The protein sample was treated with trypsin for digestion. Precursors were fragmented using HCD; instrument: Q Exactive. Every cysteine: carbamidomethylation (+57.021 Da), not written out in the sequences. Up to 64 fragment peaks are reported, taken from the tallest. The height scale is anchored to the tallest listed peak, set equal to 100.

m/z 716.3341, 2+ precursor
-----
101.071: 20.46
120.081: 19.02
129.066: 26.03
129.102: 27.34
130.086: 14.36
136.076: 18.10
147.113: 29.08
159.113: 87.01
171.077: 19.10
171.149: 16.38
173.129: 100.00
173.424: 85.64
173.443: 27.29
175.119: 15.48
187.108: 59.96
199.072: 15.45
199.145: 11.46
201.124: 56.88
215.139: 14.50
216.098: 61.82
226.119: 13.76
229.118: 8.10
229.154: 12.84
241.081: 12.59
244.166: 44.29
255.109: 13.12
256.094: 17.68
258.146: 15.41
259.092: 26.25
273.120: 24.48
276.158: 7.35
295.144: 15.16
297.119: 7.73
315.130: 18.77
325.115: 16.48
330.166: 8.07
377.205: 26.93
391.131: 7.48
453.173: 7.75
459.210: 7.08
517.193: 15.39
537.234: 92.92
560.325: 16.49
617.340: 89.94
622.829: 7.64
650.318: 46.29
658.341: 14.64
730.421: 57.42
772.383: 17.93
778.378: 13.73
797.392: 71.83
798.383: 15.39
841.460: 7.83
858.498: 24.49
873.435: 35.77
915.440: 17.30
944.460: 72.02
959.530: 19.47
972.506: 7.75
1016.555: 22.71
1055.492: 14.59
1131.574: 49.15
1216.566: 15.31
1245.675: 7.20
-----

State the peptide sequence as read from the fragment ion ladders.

Precursor (2+) at m/z 716.3341: neutral mass 1430.654 Da.

y series, read from the C-terminus, starting from water plus a proton (19.018):
y1 147.113: +128.095 = K
y2 276.158: +129.045 = E
y3 377.205: +101.047 = T
y4 537.234: +160.029 = C(+57.02)
y5 650.318: +113.084 = L/I
y6 797.392: +147.074 = F
y7 944.460: +147.068 = F
y 1216.566: +272.106 = an open gap
Whole peptide (MH+) minus the last y ion: 215.09 = a gap that fits N + T, or Q + S (order open)

b-ion ladder, read starting at the N-terminus, from a single proton (1.007):
b2 216.098: +215.091 = a gap that fits N + T, or Q + S (order open)
b3 273.120: +57.022 = G

Given the precursor mass, the b ion at 273.120 and the y ion at 944.460 break bonds that are 215.09 apart: a gap that fits N + T, or Q + S (order open)

Combined: [215.091]G[215.09]FFLCTEK. These steps give only the mass of each gap. Each L may be isoleucine.

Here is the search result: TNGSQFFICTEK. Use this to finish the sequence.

215.091: TN, 215.091 by calculation
215.09: SQ, 215.091 by calculation
The peptide's calculated mass is 1430.650 Da.

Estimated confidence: 0.99
Annotation:
147.113 → y1+
276.158 → y2+
377.205 → y3+
537.234 → y4+
650.318 → y5+
797.392 → y6+
944.460 → y7+
1216.566 → y10+
216.098 → b2+
273.120 → b3+
129.102 → y1-H2O+
130.086 → y1-NH3+
258.146 → y2-H2O+
1055.492 → y8-NH3+
199.072 → b2-NH3+
255.109 → b3-H2O+
256.094 → b3-NH3+
391.131 → int(CTE)
101.071 → Imm-Q
120.081 → Imm-F